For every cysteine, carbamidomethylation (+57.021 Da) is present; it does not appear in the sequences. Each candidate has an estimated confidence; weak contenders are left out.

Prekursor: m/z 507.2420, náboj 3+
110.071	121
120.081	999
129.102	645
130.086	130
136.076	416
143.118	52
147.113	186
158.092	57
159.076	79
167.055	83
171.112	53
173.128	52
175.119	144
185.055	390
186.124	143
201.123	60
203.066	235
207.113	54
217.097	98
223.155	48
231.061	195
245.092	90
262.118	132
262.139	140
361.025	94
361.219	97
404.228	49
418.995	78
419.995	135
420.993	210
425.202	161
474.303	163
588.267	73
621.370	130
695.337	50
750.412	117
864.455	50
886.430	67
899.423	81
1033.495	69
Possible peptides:
#1 DDAGKFLNAYYDK (confident, 99%)
PTMs: none
Chemical formula: C69H98N16O23
Calculated mass: 1518.6991 Da
Mass error: +3.3 ppm
Intensity explained: 56%
Cleavages seen: 7 of 12
From protein: Pyruvate, phosphate dikinase (ppdK, A0AAQ2UFV3)
Assignments:
| m/z | ion |
|---|---|
| 147.113 | y1 |
| 262.139 | y2 |
| 425.202 | y3 |
| 588.267 | y4 |
| 886.430 | y7 |
| 1033.495 | y8 |
| 231.061 | b2 |
| 129.102 | y1-H2O |
| 130.086 | y1-NH3 |
| 203.066 | a2 |
| 186.124 | internal-GK |
| 404.228 | internal-AGKF |
| 120.081 | imm F |
| 136.076 | imm Y |
Likely also present: FNEFIVSR (2+), giving y1 175.119, b2 262.118, y3 361.219, y4 474.303, y5 621.370, y6 750.412, y7 864.455

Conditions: Species sampled: Roseburia intestinalis L1-82. Experimental condition: strain: L1-82; genome: PRJNA30005; medium: YCFA with 0.5% glucose; time: mid-exponential phase. The sample was digested using trypsin. The instrument in this experiment was Q Exactive; ions were fragmented by HCD.